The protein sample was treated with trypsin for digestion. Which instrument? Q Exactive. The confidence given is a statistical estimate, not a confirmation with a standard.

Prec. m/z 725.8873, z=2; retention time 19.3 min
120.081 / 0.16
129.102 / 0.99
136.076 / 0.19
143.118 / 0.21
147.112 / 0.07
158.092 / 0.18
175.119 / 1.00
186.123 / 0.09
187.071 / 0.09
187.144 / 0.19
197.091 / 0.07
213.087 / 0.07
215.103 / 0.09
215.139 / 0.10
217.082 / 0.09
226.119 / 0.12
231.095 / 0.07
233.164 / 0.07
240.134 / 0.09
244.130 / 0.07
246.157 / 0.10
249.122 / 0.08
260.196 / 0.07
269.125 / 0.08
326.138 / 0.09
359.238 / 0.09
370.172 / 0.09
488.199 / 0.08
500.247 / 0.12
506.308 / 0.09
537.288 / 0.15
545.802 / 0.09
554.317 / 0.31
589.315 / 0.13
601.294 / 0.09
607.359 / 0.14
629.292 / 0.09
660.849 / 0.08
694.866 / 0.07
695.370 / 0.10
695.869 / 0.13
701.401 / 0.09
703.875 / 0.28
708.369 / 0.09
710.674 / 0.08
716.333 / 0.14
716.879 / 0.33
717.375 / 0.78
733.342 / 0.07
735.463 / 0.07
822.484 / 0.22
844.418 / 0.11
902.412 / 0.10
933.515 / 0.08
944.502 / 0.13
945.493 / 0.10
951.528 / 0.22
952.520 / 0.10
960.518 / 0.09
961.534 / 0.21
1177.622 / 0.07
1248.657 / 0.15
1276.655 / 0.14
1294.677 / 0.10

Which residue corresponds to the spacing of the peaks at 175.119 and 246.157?
Here the gap is 71.038, a match for alanine (A) with its residue mass of 71.037.

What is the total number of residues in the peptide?
Number of residues: 12.

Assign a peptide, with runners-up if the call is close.
(+42.01)-ATERESKTFLAR
Reliability: 99%

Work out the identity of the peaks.
120.08 imm F
158.09 y1-NH3
175.12 y1
197.09 b2-H2O
215.10 b2
217.08 int. ES
246.16 y2
249.12 int. TF
326.14 b3-H2O
359.24 y3
500.25 b4
506.31 y4
545.80 y9-NH3(2+)
554.32 y9(2+)
601.29 a5
607.36 y5
629.29 b5
660.85 y11-NH3(2+)
716.88 p-H2O(2+)
717.38 p-NH3(2+)
822.48 y7
844.42 b7
933.52 y8-H2O
951.53 y8
1248.66 a11
1276.66 b11